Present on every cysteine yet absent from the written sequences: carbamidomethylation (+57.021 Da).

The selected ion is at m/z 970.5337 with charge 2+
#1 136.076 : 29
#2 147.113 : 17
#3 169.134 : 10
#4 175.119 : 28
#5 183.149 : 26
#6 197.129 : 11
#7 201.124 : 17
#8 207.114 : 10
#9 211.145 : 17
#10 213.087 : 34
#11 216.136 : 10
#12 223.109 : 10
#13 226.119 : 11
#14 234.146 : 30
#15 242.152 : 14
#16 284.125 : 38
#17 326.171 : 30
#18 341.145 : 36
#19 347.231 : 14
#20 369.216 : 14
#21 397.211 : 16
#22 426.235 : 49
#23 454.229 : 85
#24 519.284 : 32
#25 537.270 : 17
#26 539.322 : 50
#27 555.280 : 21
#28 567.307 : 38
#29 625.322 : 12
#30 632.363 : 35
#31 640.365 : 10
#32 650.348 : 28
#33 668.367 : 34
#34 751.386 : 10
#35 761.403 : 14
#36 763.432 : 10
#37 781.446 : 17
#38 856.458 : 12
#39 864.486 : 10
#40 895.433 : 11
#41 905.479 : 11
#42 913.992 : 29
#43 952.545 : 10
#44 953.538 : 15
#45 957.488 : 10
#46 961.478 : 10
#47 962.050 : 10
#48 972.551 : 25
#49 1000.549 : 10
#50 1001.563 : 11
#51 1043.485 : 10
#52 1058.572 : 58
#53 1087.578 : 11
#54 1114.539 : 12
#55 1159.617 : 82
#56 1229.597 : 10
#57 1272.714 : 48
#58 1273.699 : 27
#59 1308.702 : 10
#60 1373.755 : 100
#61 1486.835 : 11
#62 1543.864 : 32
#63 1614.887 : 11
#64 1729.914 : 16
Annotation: 147.113 = y1; 234.146 = y2; 347.231 = y3; 519.284 = y5; 632.363 = y6; 761.403 = y7; 1058.572 = y10; 1159.617 = y11; 1272.714 = y12; 1373.755 = y13; 1486.835 = y14; 1543.864 = y15; 1614.887 = y16; 1729.914 = y17; 913.992 = y18^2; 211.145 = b2; 326.171 = b3; 397.211 = b4; 454.229 = b5; 567.307 = b6; 668.367 = b7; 781.446 = b8; 1308.702 = b13; 216.136 = y2-18; 953.538 = y9-18; 856.458 = y17-18^2; 905.479 = y18-17^2; 650.348 = b7-18; 763.432 = b8-18; 864.486 = b9-18; 183.149 = a2; 369.216 = a4; 426.235 = a5; 539.322 = a6; 640.365 = a7; 201.124 = int(IS); 213.087 = int(PD); 242.152 = int(AGI); 284.125 = int(PDA); 341.145 = int(PDAG); 555.280 = int(PDAGIT); 625.322 = int(PIELGD)
Top hit: IPDAGITLTSPIELGDISK, high, 99%
Chemical formula: C86H146N20O30 | Calculated mass: 1939.0514 Da | Error: +0.8 ppm | Protein match: Sulfotransferase (Sult6b2, B7ZWN4) | Location: 60-78 | Measured neutral mass: 1939.053 Da | Order taken from the database: S10-I12, G15-D16

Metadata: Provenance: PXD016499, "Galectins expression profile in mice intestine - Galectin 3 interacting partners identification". The sample comes from Mus musculus. The sample: strain: C57BL/6; material: jejunum enterocytes. Protease for the digest: trypsin. Fragmentation used: HCD.